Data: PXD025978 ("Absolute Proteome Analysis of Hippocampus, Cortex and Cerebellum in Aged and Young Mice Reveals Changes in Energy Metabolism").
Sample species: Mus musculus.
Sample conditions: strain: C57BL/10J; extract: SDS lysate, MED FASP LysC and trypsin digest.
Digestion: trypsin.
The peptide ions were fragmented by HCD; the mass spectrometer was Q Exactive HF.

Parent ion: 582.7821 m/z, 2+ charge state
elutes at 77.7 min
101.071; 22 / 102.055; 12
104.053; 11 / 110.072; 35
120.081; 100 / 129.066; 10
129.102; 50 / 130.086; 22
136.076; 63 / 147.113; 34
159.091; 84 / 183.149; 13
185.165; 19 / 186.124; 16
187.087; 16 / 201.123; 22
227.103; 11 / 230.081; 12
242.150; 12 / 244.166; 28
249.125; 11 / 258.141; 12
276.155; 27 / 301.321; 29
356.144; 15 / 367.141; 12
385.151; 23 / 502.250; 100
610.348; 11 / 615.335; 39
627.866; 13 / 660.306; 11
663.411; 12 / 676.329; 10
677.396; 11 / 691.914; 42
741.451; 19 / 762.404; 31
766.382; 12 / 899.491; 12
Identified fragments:
| m/z | ion |
|---|---|
| 102.055 | a1 |
| 120.081 | imm. F |
| 129.102 | y1-H2O |
| 130.086 | y1-NH3 |
| 147.113 | y1 |
| 159.091 | imm. W |
| 227.103 | int PE |
| 276.155 | y2 |
| 356.144 | int PEE |
| 385.151 | b3-H2O |
| 502.250 | y4 |
| 615.335 | y5 |
| 762.404 | y6 |
Peptide: ESWFLPEEK
Confidence: firm, 99%
Monoisotopic mass: 1163.5499 Da
Precursor mass error: -0.2 ppm
From protein: G-protein coupled receptor-associated sorting protein 1 (Gprasp1, Q5U4C1)
Residues: 352-360
Taxon: Mus musculus
Precursor neutral mass: 1163.550 Da